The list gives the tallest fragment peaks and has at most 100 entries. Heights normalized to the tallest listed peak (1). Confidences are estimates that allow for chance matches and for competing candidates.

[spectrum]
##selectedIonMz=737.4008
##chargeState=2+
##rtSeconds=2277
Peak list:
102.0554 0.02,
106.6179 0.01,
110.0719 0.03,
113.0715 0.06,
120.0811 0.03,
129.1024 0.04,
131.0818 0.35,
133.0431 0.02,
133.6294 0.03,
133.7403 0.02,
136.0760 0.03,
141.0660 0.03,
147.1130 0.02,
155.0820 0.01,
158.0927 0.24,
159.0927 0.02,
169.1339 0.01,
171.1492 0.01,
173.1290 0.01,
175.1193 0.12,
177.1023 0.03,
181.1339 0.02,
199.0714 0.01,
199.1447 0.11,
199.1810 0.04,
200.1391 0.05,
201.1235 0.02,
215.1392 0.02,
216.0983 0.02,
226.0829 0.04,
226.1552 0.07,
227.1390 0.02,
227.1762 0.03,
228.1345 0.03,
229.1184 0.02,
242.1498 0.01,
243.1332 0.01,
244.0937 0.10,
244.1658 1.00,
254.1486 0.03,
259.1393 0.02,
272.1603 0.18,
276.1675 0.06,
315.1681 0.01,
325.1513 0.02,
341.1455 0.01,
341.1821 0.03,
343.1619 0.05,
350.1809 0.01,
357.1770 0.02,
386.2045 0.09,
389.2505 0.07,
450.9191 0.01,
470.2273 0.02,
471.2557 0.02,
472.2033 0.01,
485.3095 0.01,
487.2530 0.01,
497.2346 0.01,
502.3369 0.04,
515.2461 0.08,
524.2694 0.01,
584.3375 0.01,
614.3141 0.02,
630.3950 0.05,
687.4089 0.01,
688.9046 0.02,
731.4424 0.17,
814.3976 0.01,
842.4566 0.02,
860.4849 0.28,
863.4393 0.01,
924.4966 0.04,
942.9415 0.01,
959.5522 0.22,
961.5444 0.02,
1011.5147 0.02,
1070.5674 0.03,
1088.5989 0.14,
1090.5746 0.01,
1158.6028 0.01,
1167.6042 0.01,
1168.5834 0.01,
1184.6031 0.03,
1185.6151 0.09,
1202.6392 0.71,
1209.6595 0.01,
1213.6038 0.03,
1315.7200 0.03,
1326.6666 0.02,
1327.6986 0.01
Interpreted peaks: a2+ (244.1658) | y10+ (1202.6392) | a1+ (131.0818) | y7+ (860.4849) | y1-NH3+ (158.0927) | y8+ (959.5522) | b2+ (272.1603) | y6+ (731.4424) | y9+ (1088.5989) | y1+ (175.1193) | NE internal (244.0937) | y10-NH3+ (1185.6151) | b3+ (386.2045) | b4+ (515.2461) | y3+ (389.2505) | y2+ (276.1675) | y5+ (630.3950) | NEV internal (343.1619) | IN-CO internal (200.1391) | y4+ (502.3369) | IL-CO internal (199.1810) | NE-H2O internal (226.0829) | y11+ (1315.7200) | IL internal (227.1762) | IN internal (228.1345) | b2-H2O+ (254.1486) | NE-CO internal (216.0983) | EV internal (229.1184) | E immonium (102.0554) | b5+ (614.3141) | INE internal (357.1770) | y2-NH3+ (259.1393) | LT internal (215.1392) | NEV-H2O internal (325.1513) | EV-CO internal (201.1235) | a4+ (487.2530) | NEVE internal (472.2033) | b4-H2O+ (497.2346) | y4-NH3+ (485.3095) | QI internal (242.1498)
First choice: [Carbamidomethyl]-TINEVETQILTR, favoured
Precursor neutral mass: 1472.787 Da

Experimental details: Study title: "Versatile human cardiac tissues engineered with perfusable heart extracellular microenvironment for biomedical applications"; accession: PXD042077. Organism: Sus scrofa domesticus. Porcine hearts decellularized and processed to ECM hydrogel; bottom-up proteomics digestion; LC-MS/MS on Q Exactive HF. Protein digestion was performed with trypsin. Instrument: Q Exactive HF; fragmentation: HCD.